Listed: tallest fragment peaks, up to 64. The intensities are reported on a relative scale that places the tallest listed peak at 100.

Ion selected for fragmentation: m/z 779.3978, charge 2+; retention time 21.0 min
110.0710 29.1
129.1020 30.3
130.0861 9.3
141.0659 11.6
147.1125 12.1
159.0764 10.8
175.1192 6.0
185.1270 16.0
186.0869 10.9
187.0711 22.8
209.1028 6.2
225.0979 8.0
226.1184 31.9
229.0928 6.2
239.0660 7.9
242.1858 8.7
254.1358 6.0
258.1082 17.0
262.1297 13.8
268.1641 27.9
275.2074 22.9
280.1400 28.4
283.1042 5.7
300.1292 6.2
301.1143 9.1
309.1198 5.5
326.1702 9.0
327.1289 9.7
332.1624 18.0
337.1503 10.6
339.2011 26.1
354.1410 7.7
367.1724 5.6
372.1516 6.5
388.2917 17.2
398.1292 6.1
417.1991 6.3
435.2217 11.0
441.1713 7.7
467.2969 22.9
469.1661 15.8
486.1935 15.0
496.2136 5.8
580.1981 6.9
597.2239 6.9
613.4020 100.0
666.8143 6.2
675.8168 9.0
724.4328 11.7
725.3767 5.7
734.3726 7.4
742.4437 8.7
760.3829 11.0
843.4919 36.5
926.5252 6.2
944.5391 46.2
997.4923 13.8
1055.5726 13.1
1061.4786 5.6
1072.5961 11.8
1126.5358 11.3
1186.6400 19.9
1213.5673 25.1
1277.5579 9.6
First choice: ADANNQTTEPQLKK 99%
Elemental formula: C64H108N20O25; Calculated monoisotopic mass: 1556.7794 Da; Bond coverage: 11 of 13; Protein: Neutrophil cytosol factor 2 (NCF2, P19878); Residues: 445-458; Species: Homo sapiens; Measured neutral mass: 1556.781 Da
Peak identities: {"613.4020": "y5", "944.5391": "y8", "843.4919": "y7", "226.1184": "int. PQ", "129.1020": "y1-H2O", "339.2011": "int. PQL", "467.2969": "int. PQLK", "275.2074": "y2", "187.0711": "b2", "1186.6400": "y10", "388.2917": "y3", "258.1082": "b3", "469.1661": "b5-NH3", "486.1935": "b5", "1055.5726": "y9-NH3", "147.1125": "y1", "1072.5961": "y9", "724.4328": "y6-H2O", "186.0869": "int. AN", "159.0764": "a2", "130.0861": "y1-NH3", "301.1143": "int. DAN", "242.1858": "int. LK", "742.4437": "y6", "354.1410": "b4-H2O", "597.2239": "b6-NH3", "372.1516": "b4", "300.1292": "int. ANN", "926.5252": "y8-H2O", "229.0928": "int. NN"}

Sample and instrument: Species sampled: Homo sapiens. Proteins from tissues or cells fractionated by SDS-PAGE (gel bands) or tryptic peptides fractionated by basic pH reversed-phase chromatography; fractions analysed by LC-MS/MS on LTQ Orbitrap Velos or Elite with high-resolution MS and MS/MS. Experimental condition: clinical group: histologically normal; time: adult; material: B cells; extract: SDS-PAGE gel protein fractionation; method: gel fractionation, LTQ Orbitrap Elite; fraction: 11. The proteins were cleaved with trypsin. Tandem mass spectra were obtained by HCD.